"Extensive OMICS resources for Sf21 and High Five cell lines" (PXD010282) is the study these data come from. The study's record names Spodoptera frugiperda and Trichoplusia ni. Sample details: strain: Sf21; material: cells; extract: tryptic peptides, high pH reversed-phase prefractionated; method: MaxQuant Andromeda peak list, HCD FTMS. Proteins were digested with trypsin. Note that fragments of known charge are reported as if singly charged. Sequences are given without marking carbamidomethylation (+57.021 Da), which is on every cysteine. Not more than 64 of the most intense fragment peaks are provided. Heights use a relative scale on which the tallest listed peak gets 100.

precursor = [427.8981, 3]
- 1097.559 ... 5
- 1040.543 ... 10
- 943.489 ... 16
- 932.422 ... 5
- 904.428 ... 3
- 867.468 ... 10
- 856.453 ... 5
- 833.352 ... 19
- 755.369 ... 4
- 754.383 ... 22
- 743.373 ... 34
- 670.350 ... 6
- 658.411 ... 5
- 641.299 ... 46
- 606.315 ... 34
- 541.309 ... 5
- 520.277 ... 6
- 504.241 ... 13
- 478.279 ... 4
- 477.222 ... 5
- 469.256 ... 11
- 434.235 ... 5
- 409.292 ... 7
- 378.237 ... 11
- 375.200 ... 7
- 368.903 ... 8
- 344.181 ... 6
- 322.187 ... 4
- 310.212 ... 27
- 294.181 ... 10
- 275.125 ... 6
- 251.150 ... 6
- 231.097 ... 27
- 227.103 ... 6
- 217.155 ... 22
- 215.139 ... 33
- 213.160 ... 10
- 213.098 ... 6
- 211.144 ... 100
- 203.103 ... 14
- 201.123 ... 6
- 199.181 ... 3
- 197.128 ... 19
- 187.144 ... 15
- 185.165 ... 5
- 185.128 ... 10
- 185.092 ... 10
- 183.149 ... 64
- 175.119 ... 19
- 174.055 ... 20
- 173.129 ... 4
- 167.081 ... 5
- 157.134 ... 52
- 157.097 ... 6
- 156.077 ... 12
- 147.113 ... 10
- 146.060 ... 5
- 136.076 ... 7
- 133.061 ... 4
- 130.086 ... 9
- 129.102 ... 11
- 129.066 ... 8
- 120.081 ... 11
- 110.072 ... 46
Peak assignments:
175.119	y(1)+
375.200	y(3)+
504.241	y(4)+
641.299	y(5)+
754.383	y(6)+
867.468	y(7)+
434.235	y(7)++
1097.559	y(9)+
185.128	b(2)+
157.134	a(2)+
344.181	internal-ITE
110.072	Imm-H
Proposed peptide: AITEILHEAER
Confidence in the match: high, 99%
Other possibilities: none
Calculated mass: 1280.6725 Da
Error: +0.0 ppm
Share of listed intensity explained: 25%
Cleavages seen: 7 of 10
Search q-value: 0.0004
Neutral mass: 1280.672 Da